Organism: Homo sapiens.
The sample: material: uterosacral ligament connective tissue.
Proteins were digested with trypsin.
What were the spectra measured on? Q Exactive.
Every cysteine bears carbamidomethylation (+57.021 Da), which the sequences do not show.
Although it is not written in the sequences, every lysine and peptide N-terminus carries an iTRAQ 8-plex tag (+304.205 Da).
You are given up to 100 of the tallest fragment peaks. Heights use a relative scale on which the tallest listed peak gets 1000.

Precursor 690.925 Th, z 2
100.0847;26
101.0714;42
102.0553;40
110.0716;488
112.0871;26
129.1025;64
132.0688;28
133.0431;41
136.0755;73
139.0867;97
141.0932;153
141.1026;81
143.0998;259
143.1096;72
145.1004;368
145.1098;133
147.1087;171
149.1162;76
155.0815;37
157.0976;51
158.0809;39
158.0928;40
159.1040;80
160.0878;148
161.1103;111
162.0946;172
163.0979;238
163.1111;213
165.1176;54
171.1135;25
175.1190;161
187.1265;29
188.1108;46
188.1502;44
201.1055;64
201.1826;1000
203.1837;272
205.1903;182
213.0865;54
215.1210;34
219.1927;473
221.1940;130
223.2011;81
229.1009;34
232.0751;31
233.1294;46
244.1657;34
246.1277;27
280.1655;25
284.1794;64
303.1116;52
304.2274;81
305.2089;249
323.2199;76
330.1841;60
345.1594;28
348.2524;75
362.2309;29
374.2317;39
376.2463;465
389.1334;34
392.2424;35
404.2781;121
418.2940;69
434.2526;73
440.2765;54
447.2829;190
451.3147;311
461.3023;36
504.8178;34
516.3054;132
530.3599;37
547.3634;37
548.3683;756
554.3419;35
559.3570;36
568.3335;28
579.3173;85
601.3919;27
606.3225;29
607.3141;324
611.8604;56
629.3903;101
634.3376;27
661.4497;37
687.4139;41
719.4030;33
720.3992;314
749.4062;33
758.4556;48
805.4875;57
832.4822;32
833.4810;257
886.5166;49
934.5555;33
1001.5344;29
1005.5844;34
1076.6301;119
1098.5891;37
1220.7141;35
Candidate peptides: {"AACLLPK": 0.99}
Mods: only the fixed ones
Formula: C48[13C]14H109N15[15N]2O15S
Bonds covered: 6 of 6
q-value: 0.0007
Taxon: Homo sapiens
Fragment annotation: y(1) at 451.3147 | y(2) at 548.3683 | y(3) at 661.4497 | y(5) at 934.5555 | b(1) at 376.2463 | b(2) at 447.2829 | b(3) at 607.3141 | b(4) at 720.3992 | b(5) at 833.4810 | y(2)-H2O at 530.3599 | a(1) at 348.2524 | a(3) at 579.3173 | a(5) at 805.4875 | internal-ACL at 345.1594 | Imm-C(cam) at 133.0431 | intact tag at 305.2089